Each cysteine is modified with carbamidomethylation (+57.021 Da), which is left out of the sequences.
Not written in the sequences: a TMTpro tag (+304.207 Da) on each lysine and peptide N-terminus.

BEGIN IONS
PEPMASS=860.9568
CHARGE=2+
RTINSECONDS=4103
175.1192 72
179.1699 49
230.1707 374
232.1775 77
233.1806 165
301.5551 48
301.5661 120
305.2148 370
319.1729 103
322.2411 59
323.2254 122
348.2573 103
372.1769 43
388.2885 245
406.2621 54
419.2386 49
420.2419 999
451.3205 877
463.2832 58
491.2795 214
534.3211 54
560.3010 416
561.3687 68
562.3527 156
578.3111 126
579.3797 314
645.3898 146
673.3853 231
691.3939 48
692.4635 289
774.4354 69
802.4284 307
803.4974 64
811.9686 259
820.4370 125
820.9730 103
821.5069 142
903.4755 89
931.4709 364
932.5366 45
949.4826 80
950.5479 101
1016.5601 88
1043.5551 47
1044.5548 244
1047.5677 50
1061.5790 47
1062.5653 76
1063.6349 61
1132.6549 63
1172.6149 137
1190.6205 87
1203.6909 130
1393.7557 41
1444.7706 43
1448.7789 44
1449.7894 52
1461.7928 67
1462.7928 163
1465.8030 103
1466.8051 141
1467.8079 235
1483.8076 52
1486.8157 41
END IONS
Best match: DAS[+79.9663]LEELQK
Match confidence: 99%
PTMs: phosphorylation on S3
Chemical formula: C59[13C]14H124N13[15N]4O27P
Calculated mass: 1719.8941 Da
Precursor mass error: +2.9 ppm
Share of listed intensity explained: 61%
Bond coverage: 8 of 8
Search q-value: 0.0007
Labelled peaks: 451.3205 -> y1 | 579.3797 -> y2 | 692.4635 -> y3 | 821.5069 -> y4 | 950.5479 -> y5 | 1063.6349 -> y6 | 420.2419 -> b1 | 491.2795 -> b2 | 561.3687 -> y2-H2O | 562.3527 -> y2-NH3 | 803.4974 -> y4-H2O | 932.5366 -> y5-H2O | 1132.6549 -> y7-H3PO4 | 1203.6909 -> y8-H3PO4 | 560.3010 -> b3-H3PO4 | 673.3853 -> b4-H3PO4 | 802.4284 -> b5-H3PO4 | 931.4709 -> b6-H3PO4 | 1044.5548 -> b7-H3PO4 | 1172.6149 -> b8-H3PO4 | 463.2832 -> a2 | 811.9686 -> prec-H3PO4 2+ | 372.1769 -> int. LEE | 305.2148 -> whole tag

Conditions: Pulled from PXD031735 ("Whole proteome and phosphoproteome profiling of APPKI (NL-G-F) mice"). The sample under study is from Mus musculus. Sample details: material: brain. The peptides come from proteins digested with trypsin. For these measurements the instrument was Q Exactive HF and fragmentation was done by HCD.